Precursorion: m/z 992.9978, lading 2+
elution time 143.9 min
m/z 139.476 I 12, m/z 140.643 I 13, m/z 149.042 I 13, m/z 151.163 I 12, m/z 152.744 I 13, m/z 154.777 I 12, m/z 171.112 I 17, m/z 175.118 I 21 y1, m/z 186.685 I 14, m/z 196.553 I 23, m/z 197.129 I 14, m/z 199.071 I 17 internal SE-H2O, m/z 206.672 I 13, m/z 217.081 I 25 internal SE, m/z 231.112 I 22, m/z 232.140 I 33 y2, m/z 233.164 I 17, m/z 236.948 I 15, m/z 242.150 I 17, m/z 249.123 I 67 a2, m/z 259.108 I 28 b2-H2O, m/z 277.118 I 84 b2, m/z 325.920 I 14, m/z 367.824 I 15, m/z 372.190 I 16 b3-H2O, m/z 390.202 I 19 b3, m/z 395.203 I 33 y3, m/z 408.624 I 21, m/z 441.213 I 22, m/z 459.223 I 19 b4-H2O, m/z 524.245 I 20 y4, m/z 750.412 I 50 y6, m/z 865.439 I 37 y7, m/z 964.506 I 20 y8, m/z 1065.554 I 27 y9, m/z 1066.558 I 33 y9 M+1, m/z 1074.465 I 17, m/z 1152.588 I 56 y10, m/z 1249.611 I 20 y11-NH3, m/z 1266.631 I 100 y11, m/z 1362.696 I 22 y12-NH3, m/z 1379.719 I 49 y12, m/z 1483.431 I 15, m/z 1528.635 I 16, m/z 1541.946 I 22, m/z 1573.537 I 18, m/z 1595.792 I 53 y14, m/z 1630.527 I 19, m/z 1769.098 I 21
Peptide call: EFISELNSTVDLIEYGR (confidence 99%)
PTMs: none
Theoretical neutral mass: 1983.9789 Da
Error: +1.1 ppm
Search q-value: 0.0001
Taxon: Sparus aurata
Measured neutral mass: 1983.981 Da
Order not shown by the fragments: E1-F2, S4-E5

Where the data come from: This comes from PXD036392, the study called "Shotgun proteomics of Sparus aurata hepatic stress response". The sample under study is from Sparus aurata. Sample details: material: liver; trial: overcrowding; time: 54 days. The peptides come from proteins digested with trypsin. Tandem mass spectra were obtained on Q Exactive.